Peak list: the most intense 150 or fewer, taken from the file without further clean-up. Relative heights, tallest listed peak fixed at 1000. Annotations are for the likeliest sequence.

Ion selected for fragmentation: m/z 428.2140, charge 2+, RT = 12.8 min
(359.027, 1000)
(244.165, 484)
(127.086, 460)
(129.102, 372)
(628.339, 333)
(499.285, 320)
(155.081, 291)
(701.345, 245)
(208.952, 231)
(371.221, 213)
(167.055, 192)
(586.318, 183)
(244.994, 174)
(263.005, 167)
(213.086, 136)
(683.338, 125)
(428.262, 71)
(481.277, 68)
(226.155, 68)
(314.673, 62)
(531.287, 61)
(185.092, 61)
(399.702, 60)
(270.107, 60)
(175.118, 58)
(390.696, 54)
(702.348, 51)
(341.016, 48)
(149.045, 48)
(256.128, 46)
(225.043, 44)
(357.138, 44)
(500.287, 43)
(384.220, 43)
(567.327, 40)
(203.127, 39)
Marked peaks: 244.165: y2 +PK, 499.285: y5 +PGT, 586.318: y6 +S, 701.345: y7 +D, 399.702: y8(2+) +P, 155.081: b2 +GP, 270.107: b3 +D, 357.138: b4 +S, 129.102: y1-18, 226.155: y2-18, 384.220: y4-18, 481.277: y5-18, 683.338: y7-18, 390.696: y8-18(2+), 127.086: a2, 185.092: int(SP), 213.086: int(PD), 256.128: int(PGT), 500.287: y5 isotope, 702.348: y7 isotope
Rank 1: GPDSPGTPK [99%]
Modifications: none | Chemical formula: C36H58N10O14 | Error: +0.1 ppm | Cleavages seen: 5 of 8 | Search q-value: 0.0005 | Measured neutral mass: 854.413 Da | Specificity: one end was not made by the enzyme | Residues the ladder does not order: P5-T7, P8-K9

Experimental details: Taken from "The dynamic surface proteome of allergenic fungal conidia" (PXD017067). Sample conditions: material: resting conidia. Proteolysis was carried out with trypsin. Note that the instrument was Q Exactive.